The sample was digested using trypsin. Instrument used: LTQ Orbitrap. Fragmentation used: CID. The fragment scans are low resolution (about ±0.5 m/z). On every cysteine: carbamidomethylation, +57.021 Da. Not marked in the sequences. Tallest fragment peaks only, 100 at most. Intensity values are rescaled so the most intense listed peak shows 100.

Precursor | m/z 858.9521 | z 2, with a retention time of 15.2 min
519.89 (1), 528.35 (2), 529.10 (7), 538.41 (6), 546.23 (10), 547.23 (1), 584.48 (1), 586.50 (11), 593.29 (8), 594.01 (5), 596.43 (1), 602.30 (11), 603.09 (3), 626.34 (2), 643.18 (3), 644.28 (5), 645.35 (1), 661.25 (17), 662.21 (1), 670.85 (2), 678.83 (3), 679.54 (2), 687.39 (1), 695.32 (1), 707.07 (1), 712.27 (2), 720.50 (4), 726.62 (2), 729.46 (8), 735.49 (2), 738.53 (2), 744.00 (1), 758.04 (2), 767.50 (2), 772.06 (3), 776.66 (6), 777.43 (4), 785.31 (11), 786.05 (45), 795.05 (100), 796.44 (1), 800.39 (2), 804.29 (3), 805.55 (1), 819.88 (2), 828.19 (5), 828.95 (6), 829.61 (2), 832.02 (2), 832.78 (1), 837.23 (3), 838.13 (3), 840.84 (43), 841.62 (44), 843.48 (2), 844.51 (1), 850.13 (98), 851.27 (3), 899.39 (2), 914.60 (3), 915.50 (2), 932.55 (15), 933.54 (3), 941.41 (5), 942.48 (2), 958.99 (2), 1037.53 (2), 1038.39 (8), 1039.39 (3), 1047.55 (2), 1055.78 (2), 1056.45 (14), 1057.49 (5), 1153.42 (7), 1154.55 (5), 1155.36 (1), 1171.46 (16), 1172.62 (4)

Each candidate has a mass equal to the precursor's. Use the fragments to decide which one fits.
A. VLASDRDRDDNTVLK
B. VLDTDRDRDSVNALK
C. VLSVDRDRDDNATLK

C, which is VLSVDRDRDDNATLK. Matched b and y ion counts: 5 for A, 3 for B and 17 for C.

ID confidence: confident
Fragment ions: y5 (546.23); y5 13C (547.23); b10(2+) (586.50); y10(2+) (602.30); y6-NH3 (644.28); y6-NH3 13C (645.35); y6 (661.25); y6 13C (662.21); b13(2+) (729.46); b7 (785.31); b14(2+) (786.05); parent-H2O(2+) (850.13); y8 (932.55); y8 13C (933.54); b8 (941.41); b8 13C (942.48); b9-H2O (1038.39); b9 (1056.45); b9 13C (1057.49); b10-H2O (1153.42); b10 (1171.46); b10 13C (1172.62)